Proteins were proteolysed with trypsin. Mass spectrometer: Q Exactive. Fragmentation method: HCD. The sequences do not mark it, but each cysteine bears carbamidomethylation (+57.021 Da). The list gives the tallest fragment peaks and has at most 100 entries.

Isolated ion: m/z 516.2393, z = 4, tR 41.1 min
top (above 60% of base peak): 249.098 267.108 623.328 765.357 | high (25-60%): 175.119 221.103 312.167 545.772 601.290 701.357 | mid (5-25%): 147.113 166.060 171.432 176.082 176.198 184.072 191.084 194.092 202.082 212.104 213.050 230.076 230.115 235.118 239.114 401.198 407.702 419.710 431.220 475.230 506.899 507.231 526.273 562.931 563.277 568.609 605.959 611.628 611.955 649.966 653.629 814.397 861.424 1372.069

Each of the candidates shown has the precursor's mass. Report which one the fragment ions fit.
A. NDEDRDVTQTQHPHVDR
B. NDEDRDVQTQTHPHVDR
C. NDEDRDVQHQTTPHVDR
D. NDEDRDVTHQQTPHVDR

NDEDRDVQTQTHPHVDR (B). Count the b and y ions that match: 8 for A, 11 for B, 9 for C and 8 for D.

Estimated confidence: secure, 99%
Ion assignments:
175.119,y1
202.082,a2
213.050,b2-NH3
230.076,b2
312.167,y5 2+
431.220,y7 2+
526.273,y4
545.772,y9 2+
568.609,y14 3+
601.290,y10-NH3 2+
611.628,y15 3+
623.328,y5
649.966,y16 3+
861.424,y7